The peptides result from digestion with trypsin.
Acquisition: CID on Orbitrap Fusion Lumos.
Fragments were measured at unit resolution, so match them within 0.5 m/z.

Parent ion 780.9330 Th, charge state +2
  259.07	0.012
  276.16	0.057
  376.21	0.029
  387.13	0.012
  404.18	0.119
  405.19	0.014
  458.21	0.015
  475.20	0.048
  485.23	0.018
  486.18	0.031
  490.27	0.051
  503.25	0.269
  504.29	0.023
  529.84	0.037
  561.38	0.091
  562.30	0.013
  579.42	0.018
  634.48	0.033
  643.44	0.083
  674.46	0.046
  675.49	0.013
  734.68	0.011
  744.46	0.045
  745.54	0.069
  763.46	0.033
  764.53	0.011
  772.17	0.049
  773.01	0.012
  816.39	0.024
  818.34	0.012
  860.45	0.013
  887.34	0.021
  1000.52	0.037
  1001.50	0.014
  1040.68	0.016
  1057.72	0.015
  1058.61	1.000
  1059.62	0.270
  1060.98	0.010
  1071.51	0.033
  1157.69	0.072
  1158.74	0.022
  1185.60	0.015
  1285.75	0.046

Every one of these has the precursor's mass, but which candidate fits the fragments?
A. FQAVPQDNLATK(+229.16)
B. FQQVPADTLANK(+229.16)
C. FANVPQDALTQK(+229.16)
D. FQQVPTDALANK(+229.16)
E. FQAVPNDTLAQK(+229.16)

Candidate D, FQQVPTDALANK(+229.16). b and y ions matched in the spectrum: 5 for A, 17 for B, 5 for C, 20 for D and 8 for E.

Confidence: firm
Marked peaks: 259.07: b2-NH3, 276.16: b2, 387.13: b3-NH3, 404.18: b3, 405.19: b3 M+1, 475.20: a4, 485.23: b4-H2O, 486.18: b4-NH3, 490.27: y2, 503.25: b4, 504.29: b4 M+1, 529.84: y8++, 561.38: y3, 562.30: y3 M+1, 634.48: y10-H2O++, 643.44: y10++, 674.46: y4, 675.49: y4 M+1, 745.54: y5, 772.17: parent-H2O++, 816.39: b7, 887.34: b8, 1000.52: b9, 1001.50: b9 M+1, 1058.61: y8, 1059.62: y8 M+1, 1071.51: b10, 1157.69: y9, 1158.74: y9 M+1, 1185.60: b11, 1285.75: y10